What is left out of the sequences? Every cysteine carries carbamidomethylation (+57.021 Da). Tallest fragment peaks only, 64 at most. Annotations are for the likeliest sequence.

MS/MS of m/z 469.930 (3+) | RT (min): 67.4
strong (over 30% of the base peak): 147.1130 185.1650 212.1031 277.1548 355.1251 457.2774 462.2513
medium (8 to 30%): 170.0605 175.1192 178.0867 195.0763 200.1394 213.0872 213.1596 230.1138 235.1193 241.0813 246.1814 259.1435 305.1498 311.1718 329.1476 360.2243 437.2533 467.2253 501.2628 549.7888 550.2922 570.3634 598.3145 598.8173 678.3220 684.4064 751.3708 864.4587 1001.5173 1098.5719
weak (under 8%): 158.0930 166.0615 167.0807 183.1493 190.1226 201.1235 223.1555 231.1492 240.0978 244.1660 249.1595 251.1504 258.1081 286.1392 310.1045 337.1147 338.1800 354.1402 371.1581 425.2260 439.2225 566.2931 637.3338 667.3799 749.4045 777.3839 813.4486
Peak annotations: 175.1192 = y1 +R; 338.1800 = y2 +Y; 437.2533 = y3 +V; 566.2931 = y4 +E; 637.3338 = y5 +A; 751.3708 = y6 +N; 864.4587 = y7 +L; 1001.5173 = y8 +H; 501.2628 = y8++; 1098.5719 = y9 +P; 549.7888 = y9++; 598.3145 = y10++ +P; 213.1596 = b2 +IV; 158.0930 = y1-NH3; 185.1650 = a2; 550.2922 = y9++ 13C; 598.8173 = y10++ 13C
Ranking:
  IVPPHLNAEVYR [0.99]
PTMs: none
Calculated mass: 1406.7670 Da
Explained intensity: 26%
Cleavages seen: 10 of 11
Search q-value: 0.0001
Organism: Bombyx mori

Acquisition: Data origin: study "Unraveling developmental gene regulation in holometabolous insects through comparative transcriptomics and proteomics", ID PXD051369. Source organism: Bombyx mori. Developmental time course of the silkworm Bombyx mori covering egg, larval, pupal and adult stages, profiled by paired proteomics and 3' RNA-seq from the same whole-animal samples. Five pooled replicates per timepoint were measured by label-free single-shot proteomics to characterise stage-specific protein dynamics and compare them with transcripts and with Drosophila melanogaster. The sample: material: whole animal; time: egg, freshly laid (white); stage: egg. The digest was prepared with trypsin. These are HCD spectra acquired on Orbitrap Exploris 480.